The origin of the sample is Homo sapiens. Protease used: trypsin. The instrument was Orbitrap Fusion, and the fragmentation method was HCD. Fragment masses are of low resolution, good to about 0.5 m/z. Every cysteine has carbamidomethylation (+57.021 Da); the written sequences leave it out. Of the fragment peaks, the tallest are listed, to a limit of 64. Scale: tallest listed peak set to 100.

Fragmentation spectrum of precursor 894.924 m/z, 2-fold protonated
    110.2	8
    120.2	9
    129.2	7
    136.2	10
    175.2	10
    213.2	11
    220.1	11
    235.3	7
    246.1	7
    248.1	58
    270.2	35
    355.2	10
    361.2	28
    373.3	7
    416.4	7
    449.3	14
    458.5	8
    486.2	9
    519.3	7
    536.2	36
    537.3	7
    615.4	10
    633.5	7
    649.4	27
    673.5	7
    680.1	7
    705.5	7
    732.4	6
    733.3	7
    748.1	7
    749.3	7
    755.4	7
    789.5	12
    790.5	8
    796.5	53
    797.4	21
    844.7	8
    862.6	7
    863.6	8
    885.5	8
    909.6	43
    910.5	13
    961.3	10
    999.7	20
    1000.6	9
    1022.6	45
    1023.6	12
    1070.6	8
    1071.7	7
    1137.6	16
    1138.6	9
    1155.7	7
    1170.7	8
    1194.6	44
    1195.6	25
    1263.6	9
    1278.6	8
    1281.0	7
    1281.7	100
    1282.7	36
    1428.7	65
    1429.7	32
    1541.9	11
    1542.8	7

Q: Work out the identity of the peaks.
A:
  175.2 y1+
  449.3 y4+
  536.2 y5+
  649.4 y6+
  796.5 y7+
  909.6 y8+
  1022.6 y9+
  1137.6 y10+
  1194.6 y11+
  1281.7 y12+
  1428.7 y13+
  1541.9 y14+
  248.1 b2+
  361.2 b3+
  519.3 y5-NH3+
  1263.6 y12-H2O+
  749.3 b7-H2O+
  220.1 a2+
  120.2 imm. F
  537.3 y5+ 13C
  797.4 y7+ 13C
  910.5 y8+ 13C
  1023.6 y9+ 13C
  1138.6 y10+ 13C
  1195.6 y11+ 13C
  1282.7 y12+ 13C
  1429.7 y13+ 13C
  1542.8 y14+ 13C

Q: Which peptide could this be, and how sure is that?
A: SCLFSGDLLFLSGCGR
Probability correct: 99%

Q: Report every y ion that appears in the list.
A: y1, y4, y5, y6, y7, y8, y9, y10, y11, y12, y13 and y14.

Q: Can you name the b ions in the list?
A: b2 and b3.